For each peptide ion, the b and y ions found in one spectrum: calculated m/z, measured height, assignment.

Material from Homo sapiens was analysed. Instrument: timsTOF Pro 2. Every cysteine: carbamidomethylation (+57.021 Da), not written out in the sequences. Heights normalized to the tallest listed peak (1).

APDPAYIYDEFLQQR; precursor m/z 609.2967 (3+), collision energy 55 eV
175.119   1.000 y1
381.177   0.684 b4
431.236   0.583 y3
452.214   0.557 b5
544.320   0.962 y4
615.277   0.139 b6
691.389   0.443 y5
728.361   0.937 b7
891.425   0.544 b8
935.458   0.329 y7
1098.521   0.430 y8

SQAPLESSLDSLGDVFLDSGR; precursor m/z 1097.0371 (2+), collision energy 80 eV
216.098   0.818 b2
287.135   0.448 b3
319.172   1.000 y3
434.199   0.376 y4
547.283   0.139 y5
626.314   0.061 b6
694.352   0.533 y6
713.346   0.297 b7
793.420   0.612 y7
800.378   0.055 b8
908.447   0.200 y8
913.463   0.400 b9
965.469   0.333 y9
1028.490   0.206 b10
1078.553   0.249 y10
1115.521   0.055 b11
1165.585   0.364 y11
1280.612   0.333 y12
1393.696   0.176 y13
1400.654   0.242 b14
1480.728   0.260 y14
1499.722   0.067 b15
1567.760   0.406 y15
1696.802   0.291 y16
1809.886   0.151 y17
1874.902   0.170 b18
1906.939   0.055 y18

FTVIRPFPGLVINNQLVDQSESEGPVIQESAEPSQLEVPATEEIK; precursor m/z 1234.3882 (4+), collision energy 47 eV
147.113   0.670 y1
260.197   0.289 y2
394.213   0.480 y7^2
443.748   0.225 y8^2
461.276   0.324 b4
508.290   0.416 b9^2
518.282   0.289 y4
614.366   0.376 b11^2
617.377   0.185 b5
619.330   0.301 y5
628.840   0.324 y11^2
690.367   0.069 y6
714.430   0.474 b6
720.883   0.451 y13^2
787.420   1.000 y7
848.980   0.231 b15^2
861.498   0.555 b7
886.488   0.509 y8
905.522   0.399 b16^2
1015.531   0.330 y9
1015.572   0.058 b9
1128.615   0.330 y10
1128.656   0.156 b10
1227.725   0.116 b11
1228.153   0.133 b22^2
1256.673   0.289 y11
1284.140   0.301 y24^2
1340.809   0.410 b12
1343.705   0.064 y12
1419.245   0.116 b26^2
1440.758   0.318 y13
1454.852   0.393 b13
1513.720   0.139 y28^2
1568.895   0.243 b14
1569.801   0.127 y14
1696.953   0.052 b15
1727.870   0.208 y16
1810.037   0.064 b16
1909.106   0.162 b17
1984.971   0.156 y18

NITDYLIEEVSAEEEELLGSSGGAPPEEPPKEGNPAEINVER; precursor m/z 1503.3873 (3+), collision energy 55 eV
444.209   0.495 b4
517.273   0.532 y4
607.272   1.000 b5
630.357   0.615 y5
720.356   0.183 b6
775.402   0.642 y14^2
927.489   0.312 y8
952.971   0.404 y17^2
962.483   0.945 b8
1001.497   0.661 y18^2
1037.016   0.523 y19^2
1098.554   0.376 y10
1190.594   0.440 b10
1209.580   0.587 y24^2
1227.596   0.596 y11
1322.664   0.697 y26^2
1516.228   0.275 y29^2
1549.797   0.385 y14
1678.839   0.183 y15
1839.863   0.312 b35^2

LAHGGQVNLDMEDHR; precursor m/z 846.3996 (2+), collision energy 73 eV
175.119   0.280 y1
312.178   1.000 y2
322.187   0.239 b3
379.209   0.251 b4
427.205   0.142 y3
556.247   0.406 y4
564.289   0.197 b6
663.357   0.134 b7
687.288   0.326 y5
777.400   0.201 b8
802.315   0.075 y6
890.484   0.222 b9
915.399   0.184 y7
1029.442   0.431 y8
1128.510   0.046 y9
1256.569   0.159 y10
1265.594   0.038 b12
1313.590   0.213 y11
1370.612   0.251 y12
1380.621   0.213 b13
1517.680   0.117 b14

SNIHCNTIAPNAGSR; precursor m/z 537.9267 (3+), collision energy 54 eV
262.151   0.381 y2
319.172   0.438 y3
390.210   0.590 y4
452.225   0.743 b4
504.252   0.667 y5
601.305   0.848 y6
612.256   0.219 b5
672.342   1.000 y7
827.346   0.590 b7

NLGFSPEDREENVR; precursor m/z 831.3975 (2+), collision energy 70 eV
175.119   0.717 y1
228.134   0.457 b2
274.187   0.348 y2
285.156   0.261 b3
388.230   0.275 y3
432.224   0.377 b4
517.273   1.000 y4
519.256   0.188 b5
646.315   0.406 y5
802.417   0.333 y6
860.378   0.181 b8
917.444   0.348 y7
1143.539   0.210 y9
1145.522   0.384 b10
1230.571   0.290 y10
1274.565   0.217 b11
1388.608   0.174 b12
1434.661   0.167 y12
1487.676   0.080 b13

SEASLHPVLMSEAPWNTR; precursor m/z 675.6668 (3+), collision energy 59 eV
175.119   0.049 y1
217.082   0.183 b2
276.167   0.094 y2
288.119   0.071 b3
337.174   0.144 y5^2
372.693   0.035 y6^2
375.151   0.187 b4
390.210   0.104 y3
411.211   0.083 b8^2
437.214   0.033 y7^2
467.753   0.099 b9^2
488.235   0.083 b5
533.273   0.052 b10^2
576.289   0.360 y4
576.790   0.075 b11^2
625.294   0.263 b6
641.311   0.028 b12^2
673.342   1.000 y5
700.853   0.053 y12^2
722.347   0.097 b7
744.379   0.308 y6
769.383   0.068 y13^2
821.415   0.158 b8
869.441   0.059 y15^2
873.421   0.102 y7
875.417   0.064 b16^2
904.959   0.132 y16^2
934.499   0.155 b9
960.453   0.078 y8
969.481   0.069 y17^2
1065.540   0.146 b10
1091.494   0.088 y9
1152.572   0.053 b11
1204.578   0.056 y10
1281.614   0.049 b12
1303.646   0.029 y11
1352.651   0.050 b13
1400.699   0.178 y12
1537.758   0.035 y13

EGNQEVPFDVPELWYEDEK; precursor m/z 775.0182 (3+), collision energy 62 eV
276.155   0.383 y2
301.114   0.530 b3
342.148   0.196 y5^2
391.182   0.304 y3
429.173   0.287 b4
520.225   0.596 y4
558.215   0.652 b5
604.777   0.409 y9^2
654.311   0.396 y10^2
657.284   0.652 b6
683.288   1.000 y5
754.337   0.239 b7
869.368   0.800 y6
883.420   0.087 y14^2
901.405   0.048 b8
982.452   0.708 y7
1016.432   0.291 b9
1111.494   0.283 y8
1115.500   0.135 b10
1208.547   0.561 y9
1212.553   0.261 b11
1341.596   0.096 b12
1422.642   0.226 y11
1454.680   0.039 b13
1569.711   0.152 y12
1666.764   0.087 y13

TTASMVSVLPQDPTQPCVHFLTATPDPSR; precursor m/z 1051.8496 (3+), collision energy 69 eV
359.204   1.000 y3
361.172   0.260 b4
474.231   0.330 y4
571.283   0.330 y5
591.281   0.173 b6
672.331   0.347 y6
678.313   0.168 b7
743.368   0.405 y7
799.393   0.208 y14^2
844.416   0.168 y8
863.422   0.353 y15^2
957.500   0.208 y9
962.473   0.416 y17^2
1104.568   0.173 y10
1132.542   0.729 y20^2
1189.084   0.330 y21^2
1238.618   0.578 y22^2
1241.627   0.301 y11
1282.134   0.410 y23^2
1331.668   0.555 y24^2
1398.173   0.410 b26^2
1597.779   0.231 y14
1923.938   0.064 y17

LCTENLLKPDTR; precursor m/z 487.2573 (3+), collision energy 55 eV
175.119   0.224 y1
276.167   0.883 y2
488.246   1.000 y4
504.212   0.215 b4
616.341   0.424 y5
618.255   0.146 b5
729.425   0.263 y6
842.509   0.185 y7
956.552   0.195 y8
1085.595   0.249 y9